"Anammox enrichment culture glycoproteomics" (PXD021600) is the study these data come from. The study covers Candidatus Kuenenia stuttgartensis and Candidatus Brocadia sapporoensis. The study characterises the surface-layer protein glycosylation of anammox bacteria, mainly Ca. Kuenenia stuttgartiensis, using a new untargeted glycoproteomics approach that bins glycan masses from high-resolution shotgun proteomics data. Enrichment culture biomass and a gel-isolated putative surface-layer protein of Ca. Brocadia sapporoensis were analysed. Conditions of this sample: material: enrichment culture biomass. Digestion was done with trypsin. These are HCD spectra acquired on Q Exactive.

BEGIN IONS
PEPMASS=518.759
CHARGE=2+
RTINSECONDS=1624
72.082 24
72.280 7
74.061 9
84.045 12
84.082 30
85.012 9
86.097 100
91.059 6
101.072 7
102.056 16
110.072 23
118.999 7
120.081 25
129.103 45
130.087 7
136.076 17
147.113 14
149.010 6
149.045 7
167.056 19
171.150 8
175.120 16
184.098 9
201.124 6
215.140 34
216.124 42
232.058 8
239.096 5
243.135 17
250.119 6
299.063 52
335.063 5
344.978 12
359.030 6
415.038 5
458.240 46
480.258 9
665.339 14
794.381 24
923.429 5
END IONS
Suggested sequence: LEEGQSAFR - 99%
Mods: none; Formula: C44H69N13O16; Calculated monoisotopic mass: 1035.4985 Da
Assigned peaks:
84.05: immonium E-18
86.10: immonium L/I
101.07: immonium Q
102.06: immonium E
120.08: immonium F
175.12: y1
215.14: a2
243.14: b2
480.26: y4
665.34: y6
794.38: y7
923.43: y8